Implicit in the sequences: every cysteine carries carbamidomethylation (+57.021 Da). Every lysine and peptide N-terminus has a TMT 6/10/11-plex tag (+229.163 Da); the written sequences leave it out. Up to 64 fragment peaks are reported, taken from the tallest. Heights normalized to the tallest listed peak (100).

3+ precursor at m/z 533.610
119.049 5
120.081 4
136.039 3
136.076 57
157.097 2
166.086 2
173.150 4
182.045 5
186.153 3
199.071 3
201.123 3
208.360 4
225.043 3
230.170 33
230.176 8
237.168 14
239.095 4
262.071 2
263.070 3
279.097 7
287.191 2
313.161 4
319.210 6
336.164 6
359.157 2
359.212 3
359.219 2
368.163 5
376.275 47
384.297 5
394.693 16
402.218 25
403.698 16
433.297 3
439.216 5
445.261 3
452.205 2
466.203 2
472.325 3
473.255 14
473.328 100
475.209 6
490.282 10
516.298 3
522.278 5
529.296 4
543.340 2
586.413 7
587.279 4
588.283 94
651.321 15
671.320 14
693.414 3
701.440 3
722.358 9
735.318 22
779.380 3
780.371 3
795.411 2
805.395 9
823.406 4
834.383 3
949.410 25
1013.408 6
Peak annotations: 376.275 [y1 +K], 473.328 [y2 +P], 237.168 [y2++], 586.413 [y3 +L], 701.440 [y4 +D], 287.191 [b1 +G], 402.218 [b2 +D], 473.255 [b3 +A], 588.283 [b4 +D], 735.318 [b5 +M[Oxidation]], 1013.408 [b7 +YD], 671.320 [b5-CH4SO], 834.383 [b6-CH4SO], 949.410 [b7-CH4SO], 445.261 [a3], 263.070 [int(DM[Oxidation])], 279.097 [int(YD)], 136.076 [immonium Y], 230.170 [whole tag]
Peptide candidates: {"GDADM[Oxidation]YDLPK": "almost certain"}
Theoretical neutral mass: 1597.8064 Da; Cleavages seen: 9 of 9; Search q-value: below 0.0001; Protein: Emerin (EMD, P50402); Protein positions: 69-78

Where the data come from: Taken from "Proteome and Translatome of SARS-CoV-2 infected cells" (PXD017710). The material is from Homo sapiens. The proteins had been digested by trypsin. Precursors were fragmented using HCD; instrument: Q Exactive HF.